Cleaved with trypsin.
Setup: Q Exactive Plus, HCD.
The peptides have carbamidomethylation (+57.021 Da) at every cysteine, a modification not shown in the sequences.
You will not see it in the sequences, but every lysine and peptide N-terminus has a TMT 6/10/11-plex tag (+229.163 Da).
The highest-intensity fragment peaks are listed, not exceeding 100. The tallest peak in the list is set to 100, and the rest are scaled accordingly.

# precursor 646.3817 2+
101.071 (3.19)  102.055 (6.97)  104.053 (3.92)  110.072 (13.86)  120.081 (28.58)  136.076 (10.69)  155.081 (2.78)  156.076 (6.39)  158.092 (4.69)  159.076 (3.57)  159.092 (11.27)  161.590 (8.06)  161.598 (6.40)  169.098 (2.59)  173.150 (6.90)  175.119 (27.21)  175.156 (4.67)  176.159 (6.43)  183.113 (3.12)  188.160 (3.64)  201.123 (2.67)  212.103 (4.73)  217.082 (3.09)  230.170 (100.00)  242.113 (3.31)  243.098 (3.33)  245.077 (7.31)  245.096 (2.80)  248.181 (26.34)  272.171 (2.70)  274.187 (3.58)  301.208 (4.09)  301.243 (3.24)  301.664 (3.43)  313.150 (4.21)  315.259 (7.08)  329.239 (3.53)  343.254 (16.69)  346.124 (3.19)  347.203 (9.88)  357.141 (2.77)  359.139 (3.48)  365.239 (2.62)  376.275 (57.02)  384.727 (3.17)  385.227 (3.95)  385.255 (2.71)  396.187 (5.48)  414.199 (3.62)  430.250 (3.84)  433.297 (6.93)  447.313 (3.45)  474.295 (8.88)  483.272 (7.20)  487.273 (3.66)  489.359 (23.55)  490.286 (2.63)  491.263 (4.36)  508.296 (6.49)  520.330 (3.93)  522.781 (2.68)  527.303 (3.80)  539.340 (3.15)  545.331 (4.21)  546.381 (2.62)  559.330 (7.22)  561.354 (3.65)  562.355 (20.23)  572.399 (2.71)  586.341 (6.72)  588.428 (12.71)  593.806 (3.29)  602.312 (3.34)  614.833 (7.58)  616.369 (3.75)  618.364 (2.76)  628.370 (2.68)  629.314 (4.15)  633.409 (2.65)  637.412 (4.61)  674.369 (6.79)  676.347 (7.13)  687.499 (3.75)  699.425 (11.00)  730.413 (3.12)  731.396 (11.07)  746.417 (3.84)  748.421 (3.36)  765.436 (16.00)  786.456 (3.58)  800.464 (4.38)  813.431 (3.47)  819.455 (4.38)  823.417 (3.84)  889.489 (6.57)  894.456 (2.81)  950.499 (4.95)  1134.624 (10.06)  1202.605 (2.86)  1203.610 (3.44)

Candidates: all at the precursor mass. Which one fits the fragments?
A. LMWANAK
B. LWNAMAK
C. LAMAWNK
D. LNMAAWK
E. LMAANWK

Option E, LMAANWK. Series b and y, matched ions: 5 for A, 3 for B, 4 for C, 4 for D and 7 for E.

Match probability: 99%
Matched peaks: 376.275 -> y1 +K | 562.355 -> y2 +W | 343.254 -> b1 +L | 474.295 -> b2 +M | 545.331 -> b3 +A | 616.369 -> b4 +A | 730.413 -> b5 +N | 315.259 -> a1 | 104.053 -> Imm-M | 159.092 -> Imm-W | 230.170 -> whole tag